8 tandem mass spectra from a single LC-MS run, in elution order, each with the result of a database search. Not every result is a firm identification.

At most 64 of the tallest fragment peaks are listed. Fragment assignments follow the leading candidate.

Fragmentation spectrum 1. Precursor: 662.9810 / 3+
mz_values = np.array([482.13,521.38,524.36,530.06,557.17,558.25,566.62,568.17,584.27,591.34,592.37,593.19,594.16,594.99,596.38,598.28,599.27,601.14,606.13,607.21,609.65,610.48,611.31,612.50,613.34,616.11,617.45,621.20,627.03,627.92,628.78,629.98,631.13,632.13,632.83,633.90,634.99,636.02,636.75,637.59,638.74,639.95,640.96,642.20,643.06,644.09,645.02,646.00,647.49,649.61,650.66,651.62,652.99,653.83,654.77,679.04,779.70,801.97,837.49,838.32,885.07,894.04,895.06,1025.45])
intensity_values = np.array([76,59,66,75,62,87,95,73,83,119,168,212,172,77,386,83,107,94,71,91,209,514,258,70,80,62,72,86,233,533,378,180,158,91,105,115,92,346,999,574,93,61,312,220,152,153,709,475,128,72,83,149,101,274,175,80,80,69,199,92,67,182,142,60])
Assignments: 599.27 [y5], 1025.45 [y9], 610.48 [y10 2+ +H(cam)], 679.04 [y11 2+ +H], 837.49 [y14 2+ +DSD], 894.04 [y15 2+ +L], 596.38 [y15 3+], 613.34 [b6-H2O], 521.38 [b9-H2O 2+]
Assignment: SLLDSDHH(cam)PSEIAESHR (confidence 30%) or SLLDSDH(cam)HPSEIAESHR (confidence 5%) or something else (confidence 65%)
Observed mass: 1985.921 Da

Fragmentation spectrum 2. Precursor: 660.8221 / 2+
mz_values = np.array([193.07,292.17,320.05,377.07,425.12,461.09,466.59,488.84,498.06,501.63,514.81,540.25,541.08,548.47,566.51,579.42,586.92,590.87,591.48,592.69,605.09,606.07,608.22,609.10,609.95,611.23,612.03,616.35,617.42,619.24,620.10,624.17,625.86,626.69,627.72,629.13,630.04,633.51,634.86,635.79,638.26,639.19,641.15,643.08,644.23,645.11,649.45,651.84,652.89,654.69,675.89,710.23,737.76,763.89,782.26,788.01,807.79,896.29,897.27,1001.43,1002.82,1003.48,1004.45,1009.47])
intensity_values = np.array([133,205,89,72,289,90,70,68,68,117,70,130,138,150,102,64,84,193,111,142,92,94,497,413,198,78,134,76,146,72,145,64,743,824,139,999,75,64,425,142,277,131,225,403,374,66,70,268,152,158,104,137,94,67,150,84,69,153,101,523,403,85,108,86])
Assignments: 425.12 [y3 +IHR], 540.25 [y4 +D], 1001.43 [y9], 320.05 [b2 +(cam)-YV], 377.07 [b3 +G], 896.29 [b8], 1009.47 [b9 +I], 193.07 [a1], 292.17 [a2], 710.23 [y6 or b6], 651.84 [precursor-H2O 2+], 897.27 [b8 M+1]
Assignment: (cam)-YVGSM(ox)VADIHR (confidence 25%) or something else (confidence 75%)
Observed mass: 1319.630 Da

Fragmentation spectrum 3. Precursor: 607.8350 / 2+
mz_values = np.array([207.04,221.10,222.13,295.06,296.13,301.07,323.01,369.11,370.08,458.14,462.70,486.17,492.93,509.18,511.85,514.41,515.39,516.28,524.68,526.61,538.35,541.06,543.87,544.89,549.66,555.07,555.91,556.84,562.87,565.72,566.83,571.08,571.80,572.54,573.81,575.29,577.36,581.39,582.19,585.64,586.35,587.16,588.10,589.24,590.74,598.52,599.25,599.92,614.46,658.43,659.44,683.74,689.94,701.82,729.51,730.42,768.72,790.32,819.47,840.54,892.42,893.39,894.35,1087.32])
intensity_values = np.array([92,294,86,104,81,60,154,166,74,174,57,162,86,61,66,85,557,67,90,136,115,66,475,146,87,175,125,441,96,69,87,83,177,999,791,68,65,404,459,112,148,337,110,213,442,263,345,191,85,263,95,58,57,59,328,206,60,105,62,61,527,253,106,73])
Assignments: 587.16 [y5], 658.43 [y6 +A], 729.51 [y7 +A], 892.42 [y8 +Y], 515.39 [y9 2+ +H], 543.87 [y10 2+ +G], 323.01 [b3 +(cam)-AGH], 486.17 [b4 +Y], 295.06 [a3], 458.14 [a4], 588.10 [y5 M+1], 659.44 [y6 M+1], 893.39 [y8 M+1]
Assignment: (cam)-AGHYAASVIIR (confidence 50%) or AGH(cam)YAASVIIR (confidence 15%) or something else (confidence 35%)
Observed mass: 1213.655 Da

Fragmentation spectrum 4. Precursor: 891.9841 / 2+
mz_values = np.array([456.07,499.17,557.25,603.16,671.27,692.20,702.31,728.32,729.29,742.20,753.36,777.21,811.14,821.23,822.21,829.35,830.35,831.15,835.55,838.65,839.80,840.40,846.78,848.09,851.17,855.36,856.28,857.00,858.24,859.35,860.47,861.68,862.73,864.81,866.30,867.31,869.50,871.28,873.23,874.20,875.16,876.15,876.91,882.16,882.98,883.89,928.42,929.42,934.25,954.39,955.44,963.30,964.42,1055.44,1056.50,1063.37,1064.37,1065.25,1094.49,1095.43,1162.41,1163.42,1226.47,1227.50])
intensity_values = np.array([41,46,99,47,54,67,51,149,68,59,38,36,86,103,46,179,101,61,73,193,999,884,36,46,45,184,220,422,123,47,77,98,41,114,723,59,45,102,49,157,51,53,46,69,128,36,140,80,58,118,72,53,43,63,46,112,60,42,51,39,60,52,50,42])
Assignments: 557.25 [y5], 671.27 [y6 +N], 728.32 [y7 +G], 829.35 [y8 +T], 928.42 [y9 +V], 499.17 [b4], 742.20 [b6 +QD], 855.36 [b7 +I], 954.39 [b8 +V], 1055.44 [b9 +T], 1226.47 [b11 +GN], 1094.49 [b10-H2O], 882.98 [precursor-H2O 2+], 729.29 [y7 M+1], 830.35 [y8 M+1], 929.42 [y9 M+1], 955.44 [b8 M+1], 1056.50 [b9 M+1], 1227.50 [b11 M+1]
Assignment: (cam)-VDQVQDIVTGNPTVIK (confidence 75%) or something else (confidence 25%)
Observed mass: 1781.954 Da

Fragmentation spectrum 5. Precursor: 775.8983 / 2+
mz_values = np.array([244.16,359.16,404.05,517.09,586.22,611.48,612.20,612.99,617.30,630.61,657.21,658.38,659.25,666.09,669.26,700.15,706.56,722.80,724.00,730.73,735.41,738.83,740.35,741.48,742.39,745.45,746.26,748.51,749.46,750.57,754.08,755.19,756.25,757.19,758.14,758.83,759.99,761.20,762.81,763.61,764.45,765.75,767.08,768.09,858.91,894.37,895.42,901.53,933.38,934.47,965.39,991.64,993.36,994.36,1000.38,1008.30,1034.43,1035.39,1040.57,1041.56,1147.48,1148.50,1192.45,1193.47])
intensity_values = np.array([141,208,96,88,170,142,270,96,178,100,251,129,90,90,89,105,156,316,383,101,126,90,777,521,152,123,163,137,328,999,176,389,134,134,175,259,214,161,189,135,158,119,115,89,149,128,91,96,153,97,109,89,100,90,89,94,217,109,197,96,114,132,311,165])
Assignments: 244.16 [y2 +PK], 359.16 [y3 +D], 586.22 [y5 +QV], 657.21 [y6 +A], 933.38 [y8 +YL], 1034.43 [y9 +T], 1147.48 [y10 +I], 404.05 [b3 +(cam)-SC(cam)V], 517.09 [b4 +I], 894.37 [b7 +TYL], 965.39 [b8 +A], 1192.45 [b10 +QV], 767.08 [precursor-H2O 2+], 658.38 [y6 M+1], 895.42 [b7 M+1], 934.47 [y8 M+1], 1035.39 [y9 M+1], 1193.47 [b10 M+1]
Assignment: (cam)-SC(cam)VITYLAQVDPK (confidence 35%) or something else (confidence 65%)
Observed mass: 1549.782 Da

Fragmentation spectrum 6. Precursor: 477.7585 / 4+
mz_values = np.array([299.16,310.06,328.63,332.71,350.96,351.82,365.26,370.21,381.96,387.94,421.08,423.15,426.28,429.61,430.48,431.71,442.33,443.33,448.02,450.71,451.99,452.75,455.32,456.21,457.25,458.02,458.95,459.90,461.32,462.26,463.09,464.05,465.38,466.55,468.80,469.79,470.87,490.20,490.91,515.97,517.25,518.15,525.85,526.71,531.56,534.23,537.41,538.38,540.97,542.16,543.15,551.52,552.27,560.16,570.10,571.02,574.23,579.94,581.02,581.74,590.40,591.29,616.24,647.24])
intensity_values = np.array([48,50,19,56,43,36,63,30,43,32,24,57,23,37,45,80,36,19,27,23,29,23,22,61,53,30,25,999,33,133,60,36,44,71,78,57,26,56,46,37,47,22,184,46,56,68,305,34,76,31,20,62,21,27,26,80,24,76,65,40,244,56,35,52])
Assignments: 525.85 [y8 2+], 590.40 [y9 2+ +E], 431.71 [y10 3+ +L], 537.41 [y13 3+ +PGY], 299.16 [b2 +(cam)-LK]
Assignment: (cam)-LKPGYLEATVDWFRR (confidence 75%) or LK(cam)PGYLEATVDWFRR (confidence 5%) or something else (confidence 20%)
Observed mass: 1907.005 Da

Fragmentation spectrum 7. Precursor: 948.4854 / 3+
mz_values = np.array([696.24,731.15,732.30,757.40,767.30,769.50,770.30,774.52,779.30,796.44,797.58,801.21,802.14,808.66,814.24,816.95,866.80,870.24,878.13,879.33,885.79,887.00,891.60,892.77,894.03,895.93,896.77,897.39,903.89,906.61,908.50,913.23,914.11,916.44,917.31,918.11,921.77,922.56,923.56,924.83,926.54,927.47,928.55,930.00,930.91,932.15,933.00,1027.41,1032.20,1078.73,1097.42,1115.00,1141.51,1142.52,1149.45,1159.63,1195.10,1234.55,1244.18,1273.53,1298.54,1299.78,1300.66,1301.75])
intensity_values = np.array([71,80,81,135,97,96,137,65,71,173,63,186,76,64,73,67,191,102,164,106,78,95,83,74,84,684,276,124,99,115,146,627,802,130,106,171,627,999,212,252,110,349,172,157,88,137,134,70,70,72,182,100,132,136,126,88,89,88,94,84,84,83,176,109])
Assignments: no ion series assigned
Assignment: unassigned
Observed mass: 2842.434 Da

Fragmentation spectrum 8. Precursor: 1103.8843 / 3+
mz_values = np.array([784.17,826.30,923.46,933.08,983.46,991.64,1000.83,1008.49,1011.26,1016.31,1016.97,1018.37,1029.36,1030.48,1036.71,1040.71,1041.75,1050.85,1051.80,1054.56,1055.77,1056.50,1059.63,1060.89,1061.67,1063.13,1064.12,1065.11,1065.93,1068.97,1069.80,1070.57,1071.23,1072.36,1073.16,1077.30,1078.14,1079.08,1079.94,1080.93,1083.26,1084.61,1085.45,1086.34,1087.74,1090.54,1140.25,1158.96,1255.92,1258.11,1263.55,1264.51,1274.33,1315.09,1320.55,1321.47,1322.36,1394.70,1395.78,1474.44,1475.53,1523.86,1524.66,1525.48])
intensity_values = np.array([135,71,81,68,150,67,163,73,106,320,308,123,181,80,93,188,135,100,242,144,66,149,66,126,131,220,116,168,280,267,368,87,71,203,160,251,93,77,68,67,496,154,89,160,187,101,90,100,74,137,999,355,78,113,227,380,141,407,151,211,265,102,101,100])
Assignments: 1054.56 [y9], 1072.36 [y19 2+], 1320.55 [y24 2+], 1394.70 [y25 2+ +F], 1474.44 [y26 2+ +C(cam)], 983.46 [y26 3+], 1523.86 [y27 2+ +V], 1016.31 [y27 3+], 784.17 [b6 or b14 2+], 1263.55 [b23 2+ or y23 2+]
Assignment: YVVC(cam)FDPLDGSSNIDC(cam)LVSIGTIFGIYRK at M+1 (confidence 75%) or YVVC(cam)FDPLDGSSN(deam)IDC(cam)LVSIGTIFGIYRK (confidence 5%) or something else (confidence 20%)
Observed mass: 3308.631 Da (M+1 peak)

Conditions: Conditions of this sample: material: liver. The digesting enzyme was trypsin. Fragmentation used: CID. The fragment scans are low resolution (about ±0.5 m/z).